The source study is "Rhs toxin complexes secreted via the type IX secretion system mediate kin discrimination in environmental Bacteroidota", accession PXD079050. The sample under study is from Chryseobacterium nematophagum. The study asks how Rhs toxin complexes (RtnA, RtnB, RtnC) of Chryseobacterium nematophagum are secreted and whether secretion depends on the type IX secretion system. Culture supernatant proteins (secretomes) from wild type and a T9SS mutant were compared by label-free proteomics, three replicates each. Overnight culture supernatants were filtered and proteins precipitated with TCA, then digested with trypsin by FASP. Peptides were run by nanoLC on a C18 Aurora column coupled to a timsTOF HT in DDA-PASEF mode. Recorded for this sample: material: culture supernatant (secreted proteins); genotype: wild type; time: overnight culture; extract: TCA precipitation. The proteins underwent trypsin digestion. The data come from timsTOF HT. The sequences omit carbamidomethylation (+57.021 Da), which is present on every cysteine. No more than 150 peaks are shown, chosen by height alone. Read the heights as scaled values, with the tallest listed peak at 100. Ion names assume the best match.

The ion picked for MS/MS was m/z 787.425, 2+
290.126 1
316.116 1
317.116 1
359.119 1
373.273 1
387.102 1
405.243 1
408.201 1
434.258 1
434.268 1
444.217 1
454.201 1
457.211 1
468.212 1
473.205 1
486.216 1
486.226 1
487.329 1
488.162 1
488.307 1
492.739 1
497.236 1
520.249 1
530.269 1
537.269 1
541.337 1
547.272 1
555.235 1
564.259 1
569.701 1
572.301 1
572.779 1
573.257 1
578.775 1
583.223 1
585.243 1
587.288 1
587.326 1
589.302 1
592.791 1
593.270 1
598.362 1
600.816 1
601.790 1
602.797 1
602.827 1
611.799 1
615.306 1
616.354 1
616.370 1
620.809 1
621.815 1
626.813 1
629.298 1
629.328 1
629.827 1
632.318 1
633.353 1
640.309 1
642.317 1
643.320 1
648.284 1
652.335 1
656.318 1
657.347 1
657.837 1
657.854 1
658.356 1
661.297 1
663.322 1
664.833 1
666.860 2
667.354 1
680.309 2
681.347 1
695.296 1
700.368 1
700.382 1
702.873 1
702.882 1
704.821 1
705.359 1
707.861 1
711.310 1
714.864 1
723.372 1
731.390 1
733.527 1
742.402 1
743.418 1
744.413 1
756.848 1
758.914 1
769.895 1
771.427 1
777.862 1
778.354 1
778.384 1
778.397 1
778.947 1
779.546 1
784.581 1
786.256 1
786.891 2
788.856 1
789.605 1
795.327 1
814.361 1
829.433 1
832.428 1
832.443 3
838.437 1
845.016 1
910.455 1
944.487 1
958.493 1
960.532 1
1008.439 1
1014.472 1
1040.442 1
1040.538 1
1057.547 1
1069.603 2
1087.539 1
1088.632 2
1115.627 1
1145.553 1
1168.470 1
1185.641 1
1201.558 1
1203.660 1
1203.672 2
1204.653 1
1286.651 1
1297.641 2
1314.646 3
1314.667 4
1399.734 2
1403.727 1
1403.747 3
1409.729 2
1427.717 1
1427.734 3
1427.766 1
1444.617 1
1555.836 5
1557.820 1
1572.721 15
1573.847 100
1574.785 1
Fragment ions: 487.329 [y4]; 616.370 [y5]; 731.390 [y6]; 832.443 [y7]; 960.532 [y8]; 1088.632 [y9]; 1203.672 [y10]; 666.860 [y11²⁺]; 1403.747 [y12]; 758.914 [y13²⁺]; 486.216 [b5]; 742.402 [b7]; 958.493 [b9]; 1087.539 [b10]; 1201.558 [b11]; 1314.646 [b12]; 657.837 [b12²⁺]; 1427.734 [b13]; 598.362 [y5-H2O]; 1185.641 [y10-H2O]; 1314.667 [y11-H2O]; 657.854 [y11-H2O²⁺]; 468.212 [b5-H2O]; 1297.641 [b12-NH3]; 1409.729 [b13-H2O]; 705.359 [b13-H2O²⁺]; 1573.847 [precursor]; 316.116 [internal AED]; 359.119 [internal DEN]
Peptide: GLAEDKKTDENLIK
Chance of being right: 99%
Modified residues: none
Formula: C67H116N18O25
Matched intensity: 65%
Measured neutral mass: 1572.835 Da